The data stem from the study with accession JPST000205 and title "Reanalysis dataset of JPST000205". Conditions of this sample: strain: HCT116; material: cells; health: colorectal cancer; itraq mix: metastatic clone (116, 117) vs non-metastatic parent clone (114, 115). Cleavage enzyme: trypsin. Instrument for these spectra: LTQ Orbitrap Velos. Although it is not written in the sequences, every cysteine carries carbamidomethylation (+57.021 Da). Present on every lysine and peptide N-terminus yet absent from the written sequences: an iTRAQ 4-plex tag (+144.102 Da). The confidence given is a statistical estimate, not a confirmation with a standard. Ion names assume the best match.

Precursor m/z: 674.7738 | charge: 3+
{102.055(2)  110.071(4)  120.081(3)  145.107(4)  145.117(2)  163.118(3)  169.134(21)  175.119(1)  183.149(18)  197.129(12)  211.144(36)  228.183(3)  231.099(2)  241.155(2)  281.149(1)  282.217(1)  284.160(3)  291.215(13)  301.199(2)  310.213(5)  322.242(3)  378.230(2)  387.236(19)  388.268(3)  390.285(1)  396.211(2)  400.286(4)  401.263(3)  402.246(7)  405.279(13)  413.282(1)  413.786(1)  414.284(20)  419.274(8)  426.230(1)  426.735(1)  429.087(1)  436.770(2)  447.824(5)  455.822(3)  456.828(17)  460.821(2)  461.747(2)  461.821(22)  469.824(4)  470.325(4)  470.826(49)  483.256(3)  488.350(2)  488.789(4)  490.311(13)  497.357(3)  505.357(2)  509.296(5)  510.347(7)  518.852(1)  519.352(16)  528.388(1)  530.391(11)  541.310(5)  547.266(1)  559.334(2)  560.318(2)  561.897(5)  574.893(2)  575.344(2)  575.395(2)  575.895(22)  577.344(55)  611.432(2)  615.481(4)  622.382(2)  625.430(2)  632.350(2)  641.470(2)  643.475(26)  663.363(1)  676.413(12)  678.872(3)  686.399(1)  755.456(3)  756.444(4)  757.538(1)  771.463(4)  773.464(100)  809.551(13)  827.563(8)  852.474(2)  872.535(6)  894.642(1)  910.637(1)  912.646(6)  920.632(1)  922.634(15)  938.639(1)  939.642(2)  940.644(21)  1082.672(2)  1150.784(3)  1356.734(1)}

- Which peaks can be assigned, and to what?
  169.134: int(VP-CO); 183.149: int(LP-CO); 197.129: int(VP); 211.144: int(LP); 284.160: int(PVS); 291.215: y1; 310.213: int(PLV); 322.242: b3 2+; 378.230: y6-H2O 2+; 387.236: y6 2+; 401.263: y2-H2O; 402.246: y2-NH3; 405.279: b5-H2O 2+; 414.284: b5 2+; 419.274: y2; 436.770: y7 2+; 461.821: b6-H2O 2+; 470.826: b6 2+; 483.256: int(PVSAQ); 490.311: y3; 510.347: b7-H2O 2+; 519.352: b7 2+; 530.391: b2; 559.334: y4-H2O; 560.318: y4-NH3; 575.895: b8 2+; 577.344: y4; 615.481: a3; 625.430: b9 2+; 643.475: b3; 676.413: y5; 755.456: y6-H2O; 756.444: y6-NH3; 773.464: y6; 809.551: b5-H2O; 827.563: b5; 872.535: y7; 912.646: a6; 922.634: b6-H2O; 940.644: b6; 1082.672: y9; 1150.784: b8

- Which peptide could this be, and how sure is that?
  LKLPSIPLVPVSAQK 99%